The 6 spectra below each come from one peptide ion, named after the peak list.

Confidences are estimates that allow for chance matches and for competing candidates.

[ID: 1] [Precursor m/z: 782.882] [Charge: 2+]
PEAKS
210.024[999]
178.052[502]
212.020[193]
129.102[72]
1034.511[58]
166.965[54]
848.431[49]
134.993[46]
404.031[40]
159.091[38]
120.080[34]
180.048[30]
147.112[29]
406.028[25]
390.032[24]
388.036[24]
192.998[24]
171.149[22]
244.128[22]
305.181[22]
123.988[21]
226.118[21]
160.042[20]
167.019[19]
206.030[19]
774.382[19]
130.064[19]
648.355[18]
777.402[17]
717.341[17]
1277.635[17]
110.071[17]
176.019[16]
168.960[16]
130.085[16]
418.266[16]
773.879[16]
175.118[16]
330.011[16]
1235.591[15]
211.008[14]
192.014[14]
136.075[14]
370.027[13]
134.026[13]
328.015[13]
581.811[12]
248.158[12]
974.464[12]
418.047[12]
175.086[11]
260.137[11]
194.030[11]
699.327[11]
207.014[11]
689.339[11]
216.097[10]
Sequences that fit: {"WTDKWAETELGTK": "90%"}
Neutral mass: 1563.749 Da; Residues the ladder does not order: W1-T2, T8-E9
Explained peaks:
- 147.112: y1
- 248.158: y2
- 305.181: y3
- 418.266: y4
- 648.355: y6
- 777.402: y7
- 848.431: y8
- 1034.511: y9
- 581.811: y10^2
- 1277.635: y11
- 717.341: b5
- 129.102: y1-18
- 130.085: y1-17
- 699.327: b5-18
- 260.137: a2
- 689.339: a5
- 773.879: prec-18^2
- 774.382: prec-17^2
- 159.091: imm. W

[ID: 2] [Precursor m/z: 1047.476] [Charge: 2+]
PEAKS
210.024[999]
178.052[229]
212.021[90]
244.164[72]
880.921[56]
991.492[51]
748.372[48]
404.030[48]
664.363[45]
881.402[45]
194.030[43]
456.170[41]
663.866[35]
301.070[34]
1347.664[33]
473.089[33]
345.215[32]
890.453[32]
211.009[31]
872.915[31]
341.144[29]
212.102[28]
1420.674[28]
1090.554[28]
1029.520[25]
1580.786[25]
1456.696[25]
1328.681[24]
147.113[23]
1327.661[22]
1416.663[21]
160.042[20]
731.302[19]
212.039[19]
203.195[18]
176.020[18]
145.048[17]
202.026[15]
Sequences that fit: {"EGFPNEDNTVTSEVTETPK": "90%"}
Neutral mass: 2092.937 Da; Residues the ladder does not order: E1-F3, P4-E6, D7-T9, S12-E16
Explained peaks:
- 147.113: y1
- 244.164: y2
- 345.215: y3
- 890.453: y8
- 991.492: y9
- 1090.554: y10
- 1420.674: y13
- 880.921: y16^2

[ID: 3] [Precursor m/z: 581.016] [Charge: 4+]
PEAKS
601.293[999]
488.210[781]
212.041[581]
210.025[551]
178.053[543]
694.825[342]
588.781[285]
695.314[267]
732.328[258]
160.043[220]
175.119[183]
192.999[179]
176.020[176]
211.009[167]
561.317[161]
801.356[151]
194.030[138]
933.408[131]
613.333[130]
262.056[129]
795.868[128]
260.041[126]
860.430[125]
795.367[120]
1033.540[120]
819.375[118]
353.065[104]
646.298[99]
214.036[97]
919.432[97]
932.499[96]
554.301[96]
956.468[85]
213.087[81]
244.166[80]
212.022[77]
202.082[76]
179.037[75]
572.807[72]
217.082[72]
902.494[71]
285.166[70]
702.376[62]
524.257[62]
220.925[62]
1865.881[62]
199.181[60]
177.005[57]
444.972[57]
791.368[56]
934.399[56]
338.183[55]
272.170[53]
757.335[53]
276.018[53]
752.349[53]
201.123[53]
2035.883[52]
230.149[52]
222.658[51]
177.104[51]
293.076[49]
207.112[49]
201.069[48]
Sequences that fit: {"RSEDIMSNPDC(+57.02)RPSDLC(+57.02)LR": "99%"}
Neutral mass: 2320.035 Da; Residues the ladder does not order: R1-D4, C11-R12, P13-D15, L16-L18
Explained peaks:
- 175.119: y1
- 561.317: y4
- 860.430: y7
- 588.781: y9^2
- 646.298: y10^2
- 694.825: y11^2
- 795.367: y13^2
- 488.210: b4
- 601.293: b5
- 732.328: b6
- 819.375: b7
- 933.408: b8
- 801.356: b7-18
- 791.368: a7
- 795.868: y13^2 isotope

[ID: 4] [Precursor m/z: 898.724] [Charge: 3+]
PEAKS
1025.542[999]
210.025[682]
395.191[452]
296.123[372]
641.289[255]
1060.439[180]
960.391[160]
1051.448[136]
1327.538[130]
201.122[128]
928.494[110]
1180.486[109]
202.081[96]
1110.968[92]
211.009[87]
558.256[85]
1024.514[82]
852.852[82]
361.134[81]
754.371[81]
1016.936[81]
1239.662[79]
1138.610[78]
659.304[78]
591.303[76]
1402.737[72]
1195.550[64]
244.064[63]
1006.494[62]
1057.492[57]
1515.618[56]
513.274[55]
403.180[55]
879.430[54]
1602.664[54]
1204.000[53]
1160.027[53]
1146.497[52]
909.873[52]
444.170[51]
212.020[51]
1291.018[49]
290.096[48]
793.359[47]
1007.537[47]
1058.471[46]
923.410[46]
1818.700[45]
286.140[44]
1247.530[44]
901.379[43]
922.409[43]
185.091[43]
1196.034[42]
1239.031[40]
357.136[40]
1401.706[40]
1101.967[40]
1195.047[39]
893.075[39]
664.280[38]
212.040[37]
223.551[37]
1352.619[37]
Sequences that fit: {"LSSDATSLTDTSGMFEEESDC(+57.02)KQR": "99%"}
Neutral mass: 2693.150 Da; Residues the ladder does not order: D10-T11, G13-M14, S19-D20, C21-R24
Explained peaks:
- 591.303: y4
- 793.359: y6
- 922.409: y7
- 1051.448: y8
- 1180.486: y9
- 1327.538: y10
- 664.280: y10^2
- 1515.618: y12
- 1602.664: y13
- 1818.700: y15
- 909.873: y15^2
- 960.391: y16^2
- 1016.936: y17^2
- 1060.439: y18^2
- 1110.968: y19^2
- 1146.497: y20^2
- 1204.000: y21^2
- 1247.530: y22^2
- 1291.018: y23^2
- 201.122: b2
- 403.180: b4
- 1101.967: y19-18^2
- 1239.031: y22-17^2
- 290.096: int. SSD
- 361.134: int. SSDA
- 923.410: y7 isotope

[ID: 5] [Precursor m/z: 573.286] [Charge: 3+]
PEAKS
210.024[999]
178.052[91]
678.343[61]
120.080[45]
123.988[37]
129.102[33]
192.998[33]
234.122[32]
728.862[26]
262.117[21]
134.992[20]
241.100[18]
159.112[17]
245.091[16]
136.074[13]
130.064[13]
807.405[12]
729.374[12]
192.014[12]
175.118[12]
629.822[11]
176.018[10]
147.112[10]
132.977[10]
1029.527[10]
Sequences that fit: {"NFTPDVLNNMSGRPR": "90%"}
Neutral mass: 1716.836 Da; Residues the ladder does not order: N1-F2, D5-P14
Explained peaks:
- 175.118: y1
- 629.822: y11^2
- 678.343: y12^2
- 728.862: y13^2
- 262.117: b2
- 245.091: b2-17
- 234.122: a2
- 120.080: imm. F

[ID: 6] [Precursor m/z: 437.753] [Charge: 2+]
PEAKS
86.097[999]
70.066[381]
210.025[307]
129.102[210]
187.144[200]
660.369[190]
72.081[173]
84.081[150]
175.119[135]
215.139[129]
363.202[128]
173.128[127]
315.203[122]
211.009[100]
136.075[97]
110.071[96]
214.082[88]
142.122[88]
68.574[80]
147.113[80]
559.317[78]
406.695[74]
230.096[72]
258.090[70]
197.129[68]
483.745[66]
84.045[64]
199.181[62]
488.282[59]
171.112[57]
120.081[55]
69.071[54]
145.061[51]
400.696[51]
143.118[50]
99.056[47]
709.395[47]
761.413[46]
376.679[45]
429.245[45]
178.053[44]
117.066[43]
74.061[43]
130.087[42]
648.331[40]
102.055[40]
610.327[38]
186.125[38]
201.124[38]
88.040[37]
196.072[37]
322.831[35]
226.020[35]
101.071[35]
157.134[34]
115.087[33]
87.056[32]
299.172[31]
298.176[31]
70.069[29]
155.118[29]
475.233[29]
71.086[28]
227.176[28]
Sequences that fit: {"ITTAEAIR": "99%"}
Neutral mass: 873.491 Da; Residues the ladder does not order: E5-I7
Explained peaks:
- 175.119: y1
- 488.282: y4
- 559.317: y5
- 660.369: y6
- 761.413: y7
- 215.139: b2
- 197.129: b2-18
- 298.176: b3-18
- 187.144: a2
- 429.245: prec-17^2
- 74.061: imm. T
- 84.045: imm. E-18
- 86.097: imm. L/I
- 102.055: imm. E

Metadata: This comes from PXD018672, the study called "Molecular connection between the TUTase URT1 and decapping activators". The sample was sourced from Arabidopsis thaliana. The digesting enzyme was trypsin.